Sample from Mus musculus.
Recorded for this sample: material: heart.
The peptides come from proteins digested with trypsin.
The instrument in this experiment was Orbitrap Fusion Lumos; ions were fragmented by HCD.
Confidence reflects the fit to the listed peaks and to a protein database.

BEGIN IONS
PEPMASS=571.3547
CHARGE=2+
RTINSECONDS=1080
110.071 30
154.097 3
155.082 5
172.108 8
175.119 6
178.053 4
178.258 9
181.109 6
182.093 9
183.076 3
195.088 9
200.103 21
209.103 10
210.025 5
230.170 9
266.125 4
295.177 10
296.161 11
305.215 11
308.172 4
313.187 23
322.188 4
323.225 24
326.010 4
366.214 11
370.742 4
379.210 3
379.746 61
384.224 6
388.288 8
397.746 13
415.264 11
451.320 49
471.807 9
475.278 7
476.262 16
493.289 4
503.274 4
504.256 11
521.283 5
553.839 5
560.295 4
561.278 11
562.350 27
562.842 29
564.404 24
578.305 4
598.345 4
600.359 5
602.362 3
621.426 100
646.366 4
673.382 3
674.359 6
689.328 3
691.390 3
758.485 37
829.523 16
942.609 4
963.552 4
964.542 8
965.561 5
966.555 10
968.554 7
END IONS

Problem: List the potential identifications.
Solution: QALAHGLK(tmtpro) (confidence 0.99)

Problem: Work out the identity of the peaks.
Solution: H immonium (110.071), a2 (172.108), internal AH-CO (181.109), b2-H2O (182.093), b2-NH3 (183.076), internal HG (195.088), b2 (200.103), internal AH (209.103), internal AHG (266.125), b3-H2O (295.177), b3-NH3 (296.161), cleaved tag (305.215), internal HGL (308.172), b3 (313.187), internal LAH (322.188), b4-H2O (366.214), internal LAHG (379.210), y4^2+ (379.746), b4 (384.224), y5^2+ (415.264), y1 (451.320), y6^2+ (471.807), a5 (493.289), b5-H2O (503.274), b5-NH3 (504.256), b5 (521.283), b6-H2O (560.295), b6-NH3 (561.278), parent-H2O^2+ (562.350), parent-NH3^2+ (562.842), y2 (564.404), b6 (578.305), y3 (621.426), b7-H2O (673.382), b7-NH3 (674.359), b7 (691.390), y4 (758.485), y5 (829.523), y6 (942.609)

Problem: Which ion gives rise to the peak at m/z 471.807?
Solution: m/z 471.807 corresponds to y6^2+, i.e. the last 6 residues (LAHGLK), charge 2+.

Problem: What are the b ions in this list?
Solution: b2, b3, b4, b5, b6 and b7.